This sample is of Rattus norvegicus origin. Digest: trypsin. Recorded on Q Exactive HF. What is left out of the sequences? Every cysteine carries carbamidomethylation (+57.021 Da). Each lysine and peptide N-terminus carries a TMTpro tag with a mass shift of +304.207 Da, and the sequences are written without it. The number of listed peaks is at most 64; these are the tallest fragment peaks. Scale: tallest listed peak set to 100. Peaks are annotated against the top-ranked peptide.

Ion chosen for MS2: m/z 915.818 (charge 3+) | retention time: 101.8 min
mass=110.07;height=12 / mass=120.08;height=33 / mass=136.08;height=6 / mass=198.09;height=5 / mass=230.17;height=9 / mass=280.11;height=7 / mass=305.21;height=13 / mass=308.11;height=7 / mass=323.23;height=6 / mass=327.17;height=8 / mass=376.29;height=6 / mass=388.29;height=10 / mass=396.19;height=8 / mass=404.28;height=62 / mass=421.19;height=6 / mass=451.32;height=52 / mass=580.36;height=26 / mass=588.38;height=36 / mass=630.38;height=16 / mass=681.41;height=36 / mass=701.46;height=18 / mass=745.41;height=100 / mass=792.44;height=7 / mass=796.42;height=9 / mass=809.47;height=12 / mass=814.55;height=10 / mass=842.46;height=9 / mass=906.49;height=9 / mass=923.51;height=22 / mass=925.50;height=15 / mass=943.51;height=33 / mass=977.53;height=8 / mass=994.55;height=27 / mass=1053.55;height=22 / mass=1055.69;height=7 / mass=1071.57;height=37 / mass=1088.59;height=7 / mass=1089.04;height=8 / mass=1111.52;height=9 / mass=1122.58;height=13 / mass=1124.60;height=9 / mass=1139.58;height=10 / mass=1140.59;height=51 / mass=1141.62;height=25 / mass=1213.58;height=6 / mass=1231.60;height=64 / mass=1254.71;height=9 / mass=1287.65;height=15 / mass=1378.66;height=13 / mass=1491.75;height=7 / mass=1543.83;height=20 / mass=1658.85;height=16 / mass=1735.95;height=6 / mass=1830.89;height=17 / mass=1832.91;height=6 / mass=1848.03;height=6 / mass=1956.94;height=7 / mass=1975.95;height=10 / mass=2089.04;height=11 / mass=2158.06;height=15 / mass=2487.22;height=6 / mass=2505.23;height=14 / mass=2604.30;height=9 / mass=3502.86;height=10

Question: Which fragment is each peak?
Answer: 451.32 is y(1); 580.36 is y(2); 681.41 is y(3); 809.47 is y(4); 923.51 is y(5); 994.55 is y(6); 1141.62 is y(7); 1254.71 is y(8); 404.28 is b(1); 630.38 is b(3); 745.41 is b(4); 842.46 is b(5); 943.51 is b(6); 1071.57 is b(7); 1231.60 is b(8); 1378.66 is b(9); 1491.75 is b(10); 792.44 is y(4)-17; 906.49 is y(5)-17; 977.53 is y(6)-17; 1124.60 is y(7)-17; 925.50 is b(6)-18; 1053.55 is b(7)-18; 1213.58 is b(8)-18; 376.29 is a(1); 280.11 is int CF-28; 308.11 is int CF; 327.17 is int PTQ; 421.19 is int CFL; 120.08 is imm. F; 305.21 is intact tag

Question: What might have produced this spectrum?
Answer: VPEDPTQCFLLFANQTEK (prob. 99%)

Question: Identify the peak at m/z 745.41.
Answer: m/z: 745.41 | Ion: b(4) | Description: the first 4 residues (VPED), charge 1+

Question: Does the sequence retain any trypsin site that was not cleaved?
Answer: No missed cleavages.

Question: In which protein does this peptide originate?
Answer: NADH-cytochrome b5 reductase 1 (Cyb5r1, Q5EB81), residues 201 to 218.